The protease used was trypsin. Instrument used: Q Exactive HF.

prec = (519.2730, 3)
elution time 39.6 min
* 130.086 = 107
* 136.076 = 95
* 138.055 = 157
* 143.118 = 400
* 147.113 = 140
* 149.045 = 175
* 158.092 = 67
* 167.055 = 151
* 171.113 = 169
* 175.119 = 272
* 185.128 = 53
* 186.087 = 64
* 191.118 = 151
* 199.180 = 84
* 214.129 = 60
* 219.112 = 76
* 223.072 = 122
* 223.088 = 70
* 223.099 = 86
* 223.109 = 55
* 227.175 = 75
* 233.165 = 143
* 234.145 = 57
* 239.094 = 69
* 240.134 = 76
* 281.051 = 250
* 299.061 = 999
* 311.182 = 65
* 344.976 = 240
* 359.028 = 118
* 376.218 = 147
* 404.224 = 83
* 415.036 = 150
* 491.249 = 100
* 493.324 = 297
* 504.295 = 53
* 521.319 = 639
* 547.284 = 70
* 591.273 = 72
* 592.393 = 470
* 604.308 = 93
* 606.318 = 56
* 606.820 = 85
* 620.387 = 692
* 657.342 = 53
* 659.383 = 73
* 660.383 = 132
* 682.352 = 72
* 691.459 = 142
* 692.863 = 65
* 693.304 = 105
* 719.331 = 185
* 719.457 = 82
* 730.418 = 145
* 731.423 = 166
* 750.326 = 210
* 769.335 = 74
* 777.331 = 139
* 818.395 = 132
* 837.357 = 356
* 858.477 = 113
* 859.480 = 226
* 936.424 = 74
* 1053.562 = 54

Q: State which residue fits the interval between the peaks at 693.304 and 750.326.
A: The gap is 57.022, which matches glycine (G), residue mass 57.021.

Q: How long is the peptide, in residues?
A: 16 residues long.

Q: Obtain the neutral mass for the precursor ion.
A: (m/z − 1.00728) × 3 = 1554.797 Da.

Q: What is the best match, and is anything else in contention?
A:
1. RGPPLVVSGSDDGTAK - 99%

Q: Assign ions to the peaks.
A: 130.086 y(1)-NH3; 147.113 y(1); 214.129 b(2); 311.182 b(3); 376.218 y(4); 491.249 y(5); 493.324 a(5); 504.295 b(5)-NH3; 521.319 b(5); 592.393 a(6); 620.387 b(6); 691.459 a(7); 693.304 y(7); 719.457 b(7); 750.326 y(8); 837.357 y(9); 936.424 y(10)